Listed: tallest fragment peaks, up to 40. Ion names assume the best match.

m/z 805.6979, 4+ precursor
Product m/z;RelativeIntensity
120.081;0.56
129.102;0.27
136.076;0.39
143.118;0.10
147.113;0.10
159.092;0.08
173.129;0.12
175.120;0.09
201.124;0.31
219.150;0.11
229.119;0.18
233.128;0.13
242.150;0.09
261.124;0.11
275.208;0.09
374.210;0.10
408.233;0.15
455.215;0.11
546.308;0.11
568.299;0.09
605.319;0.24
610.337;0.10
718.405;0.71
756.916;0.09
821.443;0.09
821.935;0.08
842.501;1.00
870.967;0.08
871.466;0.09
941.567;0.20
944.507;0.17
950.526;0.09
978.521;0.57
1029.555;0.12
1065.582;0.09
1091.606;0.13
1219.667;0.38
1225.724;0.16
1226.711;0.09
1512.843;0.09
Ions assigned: imm. F at 120.081; y1-H2O at 129.102; imm. Y at 136.076; y1 at 147.113; imm. W at 159.092; int(VE-CO) at 201.124; int(VE) at 229.119; int(PY-CO) at 233.128; int(LAG) at 242.150; int(PY) at 261.124; y2 at 275.208; int(LPY) at 374.210; b6²⁺ at 408.233; int(VPEE) at 455.215; b8²⁺ at 546.308; int(PEEVI) at 568.299; b4 at 605.319; b10²⁺ at 610.337; b5 at 718.405; y14²⁺ at 756.916; y15²⁺ at 821.443; y7 at 842.501; y16²⁺ at 870.967; y16²⁺ M+1 at 871.466; y8 at 941.567; y17²⁺ at 944.507; a7 at 950.526; b7 at 978.521; y19²⁺ at 1029.555; b8 at 1091.606; b10 at 1219.667; y11 at 1225.724; y14 at 1512.843
Top hit: RYWVLPYLAGIFVEGTEGNLVPEEVIKK - strong, 90%
Modified residues: none | Precursor error: +7.6 ppm | Intensity explained: 91% | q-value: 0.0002 | Residues whose order the peaks leave open: R1-V4, G15-E17, G18-L20, P22-I26

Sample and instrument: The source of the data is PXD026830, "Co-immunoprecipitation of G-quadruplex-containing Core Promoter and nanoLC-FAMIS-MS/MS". The sample under study is from Homo sapiens. Recorded for this sample: strain: HEK293T; material: nuclear extract; extract: pull-down with biotinylated G4-containing core promoter DNA; treatment: TMPyP4; dose: 20 µM. For digestion, trypsin was used. The measurements used Orbitrap Exploris 480 as the mass spectrometer and HCD for fragmentation.